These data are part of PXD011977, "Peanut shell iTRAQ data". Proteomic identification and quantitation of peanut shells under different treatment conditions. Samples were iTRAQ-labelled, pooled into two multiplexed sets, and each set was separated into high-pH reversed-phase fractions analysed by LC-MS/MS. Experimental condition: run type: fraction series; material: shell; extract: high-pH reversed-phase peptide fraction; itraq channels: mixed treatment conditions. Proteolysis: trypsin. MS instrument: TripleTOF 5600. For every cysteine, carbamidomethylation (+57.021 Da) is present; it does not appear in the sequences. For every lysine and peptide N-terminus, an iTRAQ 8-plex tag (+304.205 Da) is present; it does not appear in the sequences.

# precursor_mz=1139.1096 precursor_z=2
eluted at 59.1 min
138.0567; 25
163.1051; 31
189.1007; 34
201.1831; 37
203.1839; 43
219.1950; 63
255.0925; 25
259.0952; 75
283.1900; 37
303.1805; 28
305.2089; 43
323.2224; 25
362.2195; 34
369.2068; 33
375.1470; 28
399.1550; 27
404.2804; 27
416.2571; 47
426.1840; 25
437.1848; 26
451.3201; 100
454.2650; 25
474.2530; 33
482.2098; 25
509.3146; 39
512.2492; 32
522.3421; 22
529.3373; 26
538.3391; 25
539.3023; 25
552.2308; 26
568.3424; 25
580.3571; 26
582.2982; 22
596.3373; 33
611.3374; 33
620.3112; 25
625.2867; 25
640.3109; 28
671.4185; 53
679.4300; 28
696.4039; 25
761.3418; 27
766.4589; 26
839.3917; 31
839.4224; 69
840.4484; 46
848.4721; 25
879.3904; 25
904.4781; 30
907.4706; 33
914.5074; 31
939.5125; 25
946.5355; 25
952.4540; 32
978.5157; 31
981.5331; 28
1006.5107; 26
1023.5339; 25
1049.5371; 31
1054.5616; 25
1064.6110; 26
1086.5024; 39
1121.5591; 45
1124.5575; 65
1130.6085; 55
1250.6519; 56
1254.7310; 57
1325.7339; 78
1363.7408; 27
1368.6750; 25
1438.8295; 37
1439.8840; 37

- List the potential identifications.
  GFSGADLANLLNEAAILAGR - 99%

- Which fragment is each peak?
  m/z 303.1805: y3
m/z 305.2089: intact tag
m/z 416.2571: y4
m/z 529.3373: y5
m/z 568.3424: a3
m/z 596.3373: b3
m/z 671.4185: y7
m/z 839.4224: b6
m/z 914.5074: y9
m/z 1023.5339: b8
m/z 1130.6085: prec-NH3++
m/z 1250.6519: b10
m/z 1254.7310: y12
m/z 1325.7339: y13
m/z 1363.7408: b11
m/z 1438.8295: y14

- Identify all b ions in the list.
  b3, b6, b8, b10 and b11.